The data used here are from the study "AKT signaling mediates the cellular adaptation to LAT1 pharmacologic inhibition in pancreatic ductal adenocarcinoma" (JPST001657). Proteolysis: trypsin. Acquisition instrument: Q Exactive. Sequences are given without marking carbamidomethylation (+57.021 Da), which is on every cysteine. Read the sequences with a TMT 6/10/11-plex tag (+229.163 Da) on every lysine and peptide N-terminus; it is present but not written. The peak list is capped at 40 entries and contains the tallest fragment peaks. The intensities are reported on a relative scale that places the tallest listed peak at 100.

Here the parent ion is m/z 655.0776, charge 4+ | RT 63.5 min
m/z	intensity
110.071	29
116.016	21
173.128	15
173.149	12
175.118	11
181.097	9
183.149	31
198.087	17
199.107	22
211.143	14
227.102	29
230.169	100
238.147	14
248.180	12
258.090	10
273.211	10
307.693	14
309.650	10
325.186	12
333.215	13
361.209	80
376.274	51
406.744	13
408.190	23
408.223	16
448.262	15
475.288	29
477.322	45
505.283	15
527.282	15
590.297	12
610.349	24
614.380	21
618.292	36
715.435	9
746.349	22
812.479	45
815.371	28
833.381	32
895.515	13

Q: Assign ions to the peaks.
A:
| m/z | ion |
|---|---|
| 376.274 | y1 +K |
| 477.322 | y2 +T |
| 614.380 | y3 +H |
| 307.693 | y3++ |
| 812.479 | y5 +PT |
| 406.744 | y5++ |
| 361.209 | b1 +M |
| 618.292 | b3 +PC |
| 746.349 | b4 +Q |
| 833.381 | b5 +S |
| 895.515 | y6-H3PO4 |
| 448.262 | y6-H3PO4++ |
| 505.283 | y7-H3PO4++ |
| 610.349 | y9-H3PO4++ |
| 815.371 | b5-H2O |
| 333.215 | a1 |
| 590.297 | a3 |
| 181.097 | PT-H2O internal |
| 183.149 | PI-CO internal |
| 199.107 | PT internal |
| 211.143 | PI internal |
| 227.102 | PE internal |
| 258.090 | PC internal |
| 325.186 | PIN internal |
| 110.071 | imm H |
| 230.169 | tag ion |

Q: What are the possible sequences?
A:
1) MPCQSLQPEPINT[Phospho]PTHTK (0.99)

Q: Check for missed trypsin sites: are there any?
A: No site was missed.

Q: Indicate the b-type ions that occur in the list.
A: b1, b3, b4 and b5.